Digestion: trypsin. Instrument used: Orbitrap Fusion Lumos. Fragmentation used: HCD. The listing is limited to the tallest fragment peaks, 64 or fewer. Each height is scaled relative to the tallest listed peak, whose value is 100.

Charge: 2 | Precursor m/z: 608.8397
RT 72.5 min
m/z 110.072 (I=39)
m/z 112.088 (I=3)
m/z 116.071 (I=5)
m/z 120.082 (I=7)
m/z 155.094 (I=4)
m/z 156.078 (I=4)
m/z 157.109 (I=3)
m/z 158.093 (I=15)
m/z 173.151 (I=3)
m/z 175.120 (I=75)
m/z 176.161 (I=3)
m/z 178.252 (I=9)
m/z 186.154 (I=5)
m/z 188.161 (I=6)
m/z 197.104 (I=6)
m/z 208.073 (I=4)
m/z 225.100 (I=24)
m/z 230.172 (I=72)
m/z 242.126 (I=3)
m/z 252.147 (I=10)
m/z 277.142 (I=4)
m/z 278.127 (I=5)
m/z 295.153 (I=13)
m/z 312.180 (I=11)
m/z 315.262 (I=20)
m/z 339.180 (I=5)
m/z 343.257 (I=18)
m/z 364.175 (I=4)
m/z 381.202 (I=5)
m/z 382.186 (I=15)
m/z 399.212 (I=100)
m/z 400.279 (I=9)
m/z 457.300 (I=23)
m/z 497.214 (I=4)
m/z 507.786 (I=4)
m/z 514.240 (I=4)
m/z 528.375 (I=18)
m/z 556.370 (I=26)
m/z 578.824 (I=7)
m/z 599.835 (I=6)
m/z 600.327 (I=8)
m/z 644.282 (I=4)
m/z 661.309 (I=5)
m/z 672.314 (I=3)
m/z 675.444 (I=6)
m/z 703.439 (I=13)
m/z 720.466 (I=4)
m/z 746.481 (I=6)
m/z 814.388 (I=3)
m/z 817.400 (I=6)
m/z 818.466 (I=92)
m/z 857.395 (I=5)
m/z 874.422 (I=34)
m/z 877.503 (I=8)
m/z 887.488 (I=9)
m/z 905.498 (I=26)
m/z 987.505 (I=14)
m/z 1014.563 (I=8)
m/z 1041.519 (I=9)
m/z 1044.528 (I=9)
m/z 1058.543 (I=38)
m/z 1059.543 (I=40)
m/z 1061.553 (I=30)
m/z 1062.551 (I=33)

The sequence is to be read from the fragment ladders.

Since the precursor at m/z 608.8397 has charge 2+, its neutral mass is 1215.665 Da.

Beginning at water plus a proton (19.018), read the y ions from the C-terminus:
y1 175.120: +156.102 = R
y2 312.180: +137.060 = H
y3 399.212: +87.032 = S
y4 514.240: +115.028 = D
y5 661.309: +147.069 = F
y 817.400: +156.091 = a gap that may be R, or G + V (this step gives no order)
y 874.422: +57.022 = G
What is left from the last y ion to MH+: 342.25 = L/I with the terminal +229.16

From a start of one proton (1.007), the b ions read from the N-terminal end:
b1 343.257: +342.250 = L/I with the terminal +229.16
b2 400.279: +57.022 = G
b3 457.300: +57.021 = G
b4 556.370: +99.070 = V
b5 703.439: +147.069 = F
b6 818.466: +115.027 = D
b7 905.498: +87.032 = S
Remaining mass between the last b ion and MH+ - H2O: 293.16 = a gap that may be H + R (this step gives no order)

Answer: the peptide is (+229.16)-LGGVFDSHR, with calculated mass 1215.656 Da. The mass differences alone cannot distinguish L from I.

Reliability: 99%
Annotation: 110.072 immonium H | 112.088 immonium R-NH3 | 120.082 immonium F | 157.109 y1-H2O | 158.093 y1-NH3 | 175.120 y1 | 197.104 internal-SH-CO | 225.100 internal-SH | 230.172 intact tag | 295.153 y2-NH3 | 312.180 y2 | 315.262 a1 | 343.257 b1 | 381.202 y3-H2O | 382.186 y3-NH3 | 399.212 y3 | 400.279 b2 | 457.300 b3 | 497.214 y4-NH3 | 514.240 y4 | 528.375 a4 | 556.370 b4 | 599.835 p-H2O^2 | 600.327 p-NH3^2 | 644.282 y5-NH3 | 661.309 y5 | 675.444 a5 | 703.439 b5 | 817.400 y7 | 818.466 b6 | 857.395 y8-NH3 | 874.422 y8 | 877.503 a7 | 887.488 b7-H2O | 905.498 b7